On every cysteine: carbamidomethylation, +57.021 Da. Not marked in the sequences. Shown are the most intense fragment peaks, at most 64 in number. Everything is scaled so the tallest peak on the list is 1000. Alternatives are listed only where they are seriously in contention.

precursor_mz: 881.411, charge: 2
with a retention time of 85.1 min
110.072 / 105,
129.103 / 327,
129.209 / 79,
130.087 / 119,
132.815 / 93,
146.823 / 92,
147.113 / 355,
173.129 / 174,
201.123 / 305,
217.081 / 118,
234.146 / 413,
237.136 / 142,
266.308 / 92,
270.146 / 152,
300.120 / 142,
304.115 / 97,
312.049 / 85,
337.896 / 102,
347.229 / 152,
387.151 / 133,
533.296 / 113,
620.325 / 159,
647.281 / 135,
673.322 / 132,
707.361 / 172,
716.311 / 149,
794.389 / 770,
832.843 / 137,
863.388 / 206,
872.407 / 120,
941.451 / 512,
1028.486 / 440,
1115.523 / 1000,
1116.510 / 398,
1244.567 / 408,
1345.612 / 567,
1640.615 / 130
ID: LSSETESSFSSSADISK (confident, 99%)
Monoisotopic mass: 1760.7952 Da | Explained intensity: 78% | Backbone bonds with an ion: 13 of 16 | Organism: Homo sapiens | Observed mass: 1760.807 Da | Stretches of unproven order: L1-S2, S3-E4, A13-D14
Peak labels:
* 1115.523 = y11
* 794.389 = y8
* 1345.612 = y13
* 941.451 = y9
* 1028.486 = y10
* 234.146 = y2
* 1244.567 = y12
* 147.113 = y1
* 129.103 = y1-H2O
* 201.123 = b2
* 173.129 = a2
* 707.361 = y7
* 620.325 = y6
* 270.146 = b3-H2O
* 347.229 = y3
* 716.311 = b7-H2O
* 647.281 = b6
* 673.322 = y13^2+
* 872.407 = precursor-H2O^2+
* 130.087 = y1-NH3
* 217.081 = int. SE
* 533.296 = y5
* 304.115 = int. SSE

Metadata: Species sampled: Homo sapiens. The digestion used trypsin. Ions fragmented via HCD.